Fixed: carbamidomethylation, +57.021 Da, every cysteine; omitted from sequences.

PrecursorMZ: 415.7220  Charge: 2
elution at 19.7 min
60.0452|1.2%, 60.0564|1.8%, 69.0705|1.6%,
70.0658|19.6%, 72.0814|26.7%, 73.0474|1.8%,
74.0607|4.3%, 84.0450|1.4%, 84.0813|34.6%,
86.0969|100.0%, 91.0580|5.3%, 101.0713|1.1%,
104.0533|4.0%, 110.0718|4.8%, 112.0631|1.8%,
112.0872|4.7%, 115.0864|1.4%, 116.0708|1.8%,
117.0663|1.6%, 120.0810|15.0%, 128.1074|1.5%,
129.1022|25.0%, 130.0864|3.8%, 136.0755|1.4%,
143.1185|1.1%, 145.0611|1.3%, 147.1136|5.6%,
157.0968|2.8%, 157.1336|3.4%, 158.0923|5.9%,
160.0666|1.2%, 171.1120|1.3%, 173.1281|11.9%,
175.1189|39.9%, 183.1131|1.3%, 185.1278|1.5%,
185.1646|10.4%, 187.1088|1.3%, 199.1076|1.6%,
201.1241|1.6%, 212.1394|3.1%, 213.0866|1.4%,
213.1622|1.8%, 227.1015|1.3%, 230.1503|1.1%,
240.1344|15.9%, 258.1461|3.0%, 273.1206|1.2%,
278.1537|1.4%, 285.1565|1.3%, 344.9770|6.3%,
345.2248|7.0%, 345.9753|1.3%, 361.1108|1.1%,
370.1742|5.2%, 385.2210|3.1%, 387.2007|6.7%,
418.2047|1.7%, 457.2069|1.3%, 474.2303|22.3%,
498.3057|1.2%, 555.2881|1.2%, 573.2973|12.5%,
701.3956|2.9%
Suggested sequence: GSLVSPDR
Confidence: strong
Precursor mass error: +0.1 ppm; Share of listed intensity explained: 62%; Bond coverage: 5 of 7; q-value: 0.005; Residues whose order the peaks leave open: G1-S2, P6-D7
Interpreted peaks: immonium S 60.0452, immonium P 70.0658, immonium V 72.0814, immonium L/I 86.0969, immonium R-NH3 112.0872, a(2) 117.0663, b(2) 145.0611, y(1)-NH3 158.0923, internal-SL-CO 173.1281, y(1) 175.1189, internal-SL-H2O 183.1131, internal-VS 187.1088, internal-SL 201.1241, internal-PD 213.0866, a(3) 230.1503, b(3)-H2O 240.1344, b(3) 258.1461, y(2)-NH3 273.1206, y(3)-NH3 370.1742, y(3) 387.2007, y(4)-NH3 457.2069, y(4) 474.2303, y(5)-H2O 555.2881, y(5) 573.2973

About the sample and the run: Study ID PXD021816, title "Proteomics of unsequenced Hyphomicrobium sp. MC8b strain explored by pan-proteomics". Sample from Hyphomicrobium sp. MC8b. Conditions of this sample: strain: MC8b; material: cells; medium: mineral minimal medium; time: exponential phase; genome: PRJEB40967. Peptides were produced with trypsin as the protease. Data acquired on Q Exactive HF.